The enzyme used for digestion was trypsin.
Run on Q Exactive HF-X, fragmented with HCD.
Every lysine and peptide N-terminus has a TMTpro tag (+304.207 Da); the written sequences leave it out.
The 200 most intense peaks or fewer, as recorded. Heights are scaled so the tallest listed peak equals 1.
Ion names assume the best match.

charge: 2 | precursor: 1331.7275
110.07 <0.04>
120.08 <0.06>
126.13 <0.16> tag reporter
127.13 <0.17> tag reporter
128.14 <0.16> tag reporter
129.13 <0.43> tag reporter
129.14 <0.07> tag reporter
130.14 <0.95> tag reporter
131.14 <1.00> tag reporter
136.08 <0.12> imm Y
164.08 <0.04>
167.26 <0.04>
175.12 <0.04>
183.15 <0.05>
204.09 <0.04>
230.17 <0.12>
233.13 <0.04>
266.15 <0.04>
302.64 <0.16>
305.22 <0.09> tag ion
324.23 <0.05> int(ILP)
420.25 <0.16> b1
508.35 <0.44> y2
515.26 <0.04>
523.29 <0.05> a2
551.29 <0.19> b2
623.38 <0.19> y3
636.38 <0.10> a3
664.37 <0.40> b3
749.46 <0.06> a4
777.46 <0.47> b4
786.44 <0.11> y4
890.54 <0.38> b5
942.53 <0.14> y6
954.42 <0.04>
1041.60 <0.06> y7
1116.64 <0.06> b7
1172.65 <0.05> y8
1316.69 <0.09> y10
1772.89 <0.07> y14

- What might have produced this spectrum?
  DMIILPEMVGSMVGVYN(deam)GK, probability 0.99